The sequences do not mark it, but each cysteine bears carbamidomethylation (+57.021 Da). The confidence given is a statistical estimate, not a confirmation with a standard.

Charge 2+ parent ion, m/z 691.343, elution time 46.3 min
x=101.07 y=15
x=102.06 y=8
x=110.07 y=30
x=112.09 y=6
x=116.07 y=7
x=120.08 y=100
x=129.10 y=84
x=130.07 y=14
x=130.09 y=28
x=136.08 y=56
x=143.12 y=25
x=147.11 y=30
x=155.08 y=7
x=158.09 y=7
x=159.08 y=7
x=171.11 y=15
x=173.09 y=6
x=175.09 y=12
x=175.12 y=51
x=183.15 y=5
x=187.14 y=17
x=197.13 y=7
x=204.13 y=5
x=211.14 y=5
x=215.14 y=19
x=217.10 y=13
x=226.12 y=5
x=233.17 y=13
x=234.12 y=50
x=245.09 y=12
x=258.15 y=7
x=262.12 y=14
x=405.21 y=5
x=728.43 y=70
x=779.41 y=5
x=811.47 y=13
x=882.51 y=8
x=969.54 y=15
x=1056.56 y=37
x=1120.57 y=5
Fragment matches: 120.08 imm(F) | 728.43 y6 | 175.12 y1 | 234.12 a2 | 1056.56 y10-CH4SO | 969.54 y9-CH4SO | 262.12 b2 | 811.47 y7-CH4SO | 245.09 b2-NH3 | 882.51 y8-CH4SO | 102.06 imm(E) | 158.09 y1-NH3 | 112.09 imm(R-NH3) | 405.21 y3 | 1120.57 y10
Candidate peptides: {"NFSSAM[+15.9949]PILTER": 0.90}
Elemental formula: C59H96N16O20S
Intensity explained: 48%
Backbone bonds with an ion: 4 of 11
Neutral mass: 1380.671 Da
Order not fixed by the main ion series: N1-F2, S3-M6, P7-L9, T10-E11

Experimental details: Organism of origin: Arabidopsis thaliana. Digestion protease: trypsin. Instrument of acquisition: Q Exactive.